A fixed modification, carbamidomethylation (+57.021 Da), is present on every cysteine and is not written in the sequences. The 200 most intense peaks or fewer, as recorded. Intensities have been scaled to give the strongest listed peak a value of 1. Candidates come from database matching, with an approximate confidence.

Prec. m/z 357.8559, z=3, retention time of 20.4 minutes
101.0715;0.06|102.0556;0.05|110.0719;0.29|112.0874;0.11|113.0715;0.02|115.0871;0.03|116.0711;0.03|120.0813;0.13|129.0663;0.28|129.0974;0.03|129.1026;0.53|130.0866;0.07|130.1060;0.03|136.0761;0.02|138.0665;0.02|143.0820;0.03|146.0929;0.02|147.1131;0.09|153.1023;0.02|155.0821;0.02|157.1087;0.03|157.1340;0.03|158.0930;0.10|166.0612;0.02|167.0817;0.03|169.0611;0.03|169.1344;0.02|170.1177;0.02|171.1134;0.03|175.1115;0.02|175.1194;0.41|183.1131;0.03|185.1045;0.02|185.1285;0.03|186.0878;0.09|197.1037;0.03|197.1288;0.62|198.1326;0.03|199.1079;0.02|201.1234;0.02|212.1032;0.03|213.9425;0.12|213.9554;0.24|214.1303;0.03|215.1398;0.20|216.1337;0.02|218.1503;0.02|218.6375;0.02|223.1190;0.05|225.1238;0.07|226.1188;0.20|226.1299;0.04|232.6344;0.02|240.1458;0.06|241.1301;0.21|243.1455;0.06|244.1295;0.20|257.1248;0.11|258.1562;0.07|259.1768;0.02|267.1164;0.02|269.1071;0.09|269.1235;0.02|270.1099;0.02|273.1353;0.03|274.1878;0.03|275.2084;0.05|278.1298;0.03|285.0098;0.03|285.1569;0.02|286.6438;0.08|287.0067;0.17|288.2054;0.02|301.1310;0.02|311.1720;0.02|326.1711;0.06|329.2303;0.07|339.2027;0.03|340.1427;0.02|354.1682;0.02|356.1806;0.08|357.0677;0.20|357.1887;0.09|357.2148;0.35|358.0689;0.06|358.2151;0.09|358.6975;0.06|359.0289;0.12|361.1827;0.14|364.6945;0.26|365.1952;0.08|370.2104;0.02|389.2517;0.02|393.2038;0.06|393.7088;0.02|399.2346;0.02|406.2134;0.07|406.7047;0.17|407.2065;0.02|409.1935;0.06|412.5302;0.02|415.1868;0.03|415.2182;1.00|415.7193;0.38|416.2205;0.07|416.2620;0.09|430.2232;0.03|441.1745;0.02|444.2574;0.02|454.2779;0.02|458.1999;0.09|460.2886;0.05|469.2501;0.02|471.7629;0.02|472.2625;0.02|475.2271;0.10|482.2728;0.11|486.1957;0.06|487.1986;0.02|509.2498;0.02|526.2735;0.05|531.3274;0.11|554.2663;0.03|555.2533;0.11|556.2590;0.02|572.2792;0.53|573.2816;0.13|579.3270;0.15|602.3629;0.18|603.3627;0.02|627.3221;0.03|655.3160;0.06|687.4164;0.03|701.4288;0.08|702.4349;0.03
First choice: EITRPNGER, 99%
Modifications: none
Chemical formula: C43H74N16O16
Monoisotopic mass: 1070.5469 Da
Intensity explained: 40%
Protein's organism: Homo sapiens
Stretches of unproven order: G7-E8
What each peak is:
a1 102.0556
immonium R-NH3 112.0874
y1-H2O 157.1087
y1-NH3 158.0930
y1 175.1194
a2 215.1398
b2-H2O 225.1238
internal PNG 269.1235
y5-NH3²⁺ 278.1298
y5²⁺ 286.6438
b3-H2O 326.1711
y6-NH3²⁺ 356.1806
y3 361.1827
y6²⁺ 364.6945
y6²⁺ M+1 365.1952
y7-H2O²⁺ 406.2134
y7-NH3²⁺ 406.7047
y7-NH3²⁺ M+1 407.2065
y7²⁺ 415.2182
y7²⁺ M+1 415.7193
y7²⁺ M+2 416.2205
y4-NH3 458.1999
internal TRPN 469.2501
y8²⁺ 471.7629
y8²⁺ M+1 472.2625
y4 475.2271
b4-H2O 482.2728
y5-H2O 554.2663
y5-NH3 555.2533
y5-NH3 M+1 556.2590
y5 572.2792
y5 M+1 573.2816
b5-H2O 579.3270

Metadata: Recorded for this sample: material: SDS-PAGE gel band of immunoprecipitate; treatment: immunoprecipitation with monoclonal antibody; extract: antibody pull-down, in-gel digest. Digestion: trypsin. Fragmentation was done with HCD.